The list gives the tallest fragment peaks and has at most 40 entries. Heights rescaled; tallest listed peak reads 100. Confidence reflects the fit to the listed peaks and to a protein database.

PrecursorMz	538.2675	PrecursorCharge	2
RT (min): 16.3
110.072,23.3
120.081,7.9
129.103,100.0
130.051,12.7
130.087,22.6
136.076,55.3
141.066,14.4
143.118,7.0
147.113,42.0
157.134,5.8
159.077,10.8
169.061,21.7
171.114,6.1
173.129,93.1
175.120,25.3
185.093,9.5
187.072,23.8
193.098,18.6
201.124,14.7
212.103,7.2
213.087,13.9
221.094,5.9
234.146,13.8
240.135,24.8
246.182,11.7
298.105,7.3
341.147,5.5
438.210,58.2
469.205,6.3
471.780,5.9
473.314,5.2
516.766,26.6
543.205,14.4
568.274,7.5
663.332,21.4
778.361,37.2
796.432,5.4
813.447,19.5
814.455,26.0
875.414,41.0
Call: SLPDSNEVSK (prob. 99%)
Elemental formula: C44H74N12O19; Monoisotopic mass: 1074.5193 Da; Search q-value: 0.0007; Measured neutral mass: 1074.520 Da
Peak labels: 129.103 y1-H2O+, 130.087 y1-NH3+, 147.113 y1+, 173.129 a2+, 201.124 b2+, 234.146 y2+, 438.210 y8++, 543.205 internal PDSNE, 663.332 y6+, 778.361 y7+, 875.414 y8+

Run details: Enzyme used for proteolysis: trypsin. The experiment used HCD for fragmentation.